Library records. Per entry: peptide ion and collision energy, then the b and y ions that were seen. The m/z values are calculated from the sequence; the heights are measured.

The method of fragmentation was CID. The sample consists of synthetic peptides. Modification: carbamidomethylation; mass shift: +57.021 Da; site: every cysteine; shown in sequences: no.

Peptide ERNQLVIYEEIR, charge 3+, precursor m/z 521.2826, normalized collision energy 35
175.119 6 y1
200.601 1 b3^2
209.126 1 y3^2
264.630 1 b4^2
273.648 1 y4^2
286.151 1 b2
288.203 8 y2
321.172 14 b5^2
355.179 36 y5^2
370.706 78 b6^2
400.194 4 b3
411.721 73 y6^2
417.246 22 y3
427.248 97 b7^2
461.256 16 y7^2
508.780 40 b8^2
517.798 1 y8^2
528.253 6 b4
546.288 49 y4
573.301 14 b9^2
581.827 2 y9^2
637.822 20 b10^2
638.848 2 y10^2
641.337 22 b5
694.364 23 b11^2
709.352 100 y5
716.899 5 y11^2
740.405 51 b6
822.436 74 y6
853.489 21 b7
921.504 10 y7
1016.552 1 b8
1034.588 1 y8
1274.638 1 b10
1276.690 1 y10

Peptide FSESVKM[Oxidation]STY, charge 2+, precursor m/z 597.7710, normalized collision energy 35
182.081 20 y1
235.108 13 b2
283.129 16 y2
323.149 1 y5^2
339.676 1 b6^2
364.150 8 b3
370.161 3 y3
372.683 1 y6^2
413.194 2 b7^2
416.199 4 y7^2
451.182 9 b4
456.710 1 b8^2
480.721 23 y8^2
507.234 50 b9^2
517.196 8 y4
524.237 8 y9^2
550.251 25 b5
645.291 100 y5
678.346 6 b6
744.360 28 y6
825.381 11 b7
831.392 50 y7
912.413 25 b8
960.434 33 y8
1013.461 67 b9
1047.466 6 y9

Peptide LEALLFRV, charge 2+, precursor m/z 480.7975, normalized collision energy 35
243.134 45 b2
274.187 12 y2
314.171 21 b3
324.216 2 y5^2
359.734 4 y6^2
421.256 87 y3
422.258 100 b7^2
424.255 17 y7^2
427.255 24 b4
534.340 48 y4
540.339 23 b5
647.424 21 y5
687.408 5 b6
718.461 87 y6
843.509 20 b7
847.504 3 y7

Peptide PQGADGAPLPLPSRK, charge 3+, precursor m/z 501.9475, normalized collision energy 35
147.113 3 y1
152.111 1 y2^2
226.119 14 b2
244.153 9 y4^2
283.140 3 b3
303.214 2 y2
349.221 63 y6^2
354.177 6 b4
390.246 6 y3
405.763 3 y7^2
454.290 33 y8^2
469.204 21 b5
487.299 76 y4
489.808 42 y9^2
518.319 17 y10^2
526.226 5 b6
575.833 8 y11^2
597.263 68 b7
600.383 13 y5
611.351 6 y12^2
639.862 81 y13^2
679.365 6 b14^2
694.315 6 b8
697.436 100 y6
703.891 10 y14^2
807.400 45 b9
810.520 5 y7
904.452 1 b10
907.572 3 y8
1017.536 2 b11
1035.631 1 y10
1150.658 1 y11

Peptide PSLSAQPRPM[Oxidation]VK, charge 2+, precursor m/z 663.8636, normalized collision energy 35
185.092 1 b2
246.181 2 y2
298.176 5 b3
372.215 1 y6^2
385.208 7 b4
393.217 2 y3
419.233 1 b8^2
436.245 3 y7^2
456.245 7 b5
471.763 1 y8^2
490.269 11 y4
515.279 6 y9^2
541.277 4 b10^2
571.821 18 y10^2
584.304 29 b6
590.811 11 b11^2
615.337 20 y11^2
646.370 31 y5
681.357 3 b7
743.423 100 y6
837.458 16 b8
871.482 25 y7
934.510 1 b9
942.519 19 y8
1029.551 21 y9
1081.546 3 b10
1142.635 5 y10
1180.614 6 b11
1229.667 3 y11

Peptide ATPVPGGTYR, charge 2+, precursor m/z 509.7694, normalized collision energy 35
173.092 2 b2
175.119 1 y1
270.145 1 b3
277.140 1 y5^2
325.666 3 y6^2
338.182 1 y2
369.213 9 b4
375.201 1 y7^2
423.727 100 y8^2
439.230 1 y3
466.266 1 b5
474.251 1 y9^2
496.251 1 y4
523.287 1 b6
553.273 1 y5
580.309 1 b7
650.326 30 y6
681.357 1 b8
749.394 1 y7
844.420 1 b9
846.447 9 y8
947.495 1 y9

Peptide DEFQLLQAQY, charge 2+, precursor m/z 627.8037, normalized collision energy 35
182.081 2 y1
245.077 3 b2
310.140 7 y2
381.177 30 y3
392.145 5 b3
509.235 82 y4
520.204 10 b4
633.288 8 b5
735.404 13 y6
746.372 100 b6
863.462 4 y7
874.430 38 b7
945.468 6 b8
1010.531 1 y8
1073.526 14 b9

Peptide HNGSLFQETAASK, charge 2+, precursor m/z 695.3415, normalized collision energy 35
234.145 8 y2
252.109 34 b2
305.182 7 y3
309.131 2 b3
376.219 8 y4
396.163 4 b4
441.222 1 y8^2
457.212 1 b8^2
477.267 19 y5
497.764 1 y9^2
507.736 2 b9^2
509.247 10 b5
541.280 1 y10^2
543.254 4 b10^2
569.791 6 y11^2
578.773 4 b11^2
606.309 13 y6
622.289 2 b12^2
626.812 8 y12^2
656.315 14 b6
734.368 19 y7
784.374 8 b7
881.436 36 y8
913.416 15 b8
994.520 18 y9
1014.464 9 b9
1081.552 13 y10
1085.501 9 b10
1138.574 100 y11
1156.538 28 b11
1243.570 11 b12
1252.617 51 y12

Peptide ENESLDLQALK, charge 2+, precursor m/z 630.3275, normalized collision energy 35
244.093 4 b2
260.197 7 y2
331.234 21 y3
373.135 4 b3
400.747 1 y7^2
444.263 1 y8^2
459.293 26 y4
460.167 8 b4
565.806 2 y10^2
572.377 26 y5
573.251 13 b5
687.404 100 y6
688.278 37 b6
800.488 28 y7
801.362 13 b7
887.520 36 y8
929.421 3 b8
1000.458 2 b9
1016.562 10 y9
1113.542 8 b10
1130.605 1 y10

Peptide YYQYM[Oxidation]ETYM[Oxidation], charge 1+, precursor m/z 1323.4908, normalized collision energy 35
430.164 1 y3
455.193 4 b3
559.207 3 y4
618.256 5 b4
706.242 16 y5
765.291 16 b5
869.306 23 y6
894.334 29 b6
995.382 45 b7
997.364 16 y7
1158.445 100 b8
1160.427 2 y8

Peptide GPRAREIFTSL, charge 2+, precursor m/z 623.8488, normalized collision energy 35
219.134 24 y2
269.664 12 b5^2
311.183 18 b3
320.182 35 y3
334.185 55 b6^2
382.220 12 b4
390.727 21 b7^2
433.243 6 y7^2
464.262 32 b8^2
467.250 10 y4
468.761 4 y8^2
514.785 44 b9^2
538.321 38 b5
546.812 33 y9^2
558.301 100 b10^2
580.334 16 y5
595.338 23 y10^2
667.363 6 b6
709.377 2 y6
780.448 3 b7
865.478 9 y7
927.516 1 b8
936.515 38 y8
1028.564 1 b9
1092.616 1 y9
1115.596 2 b10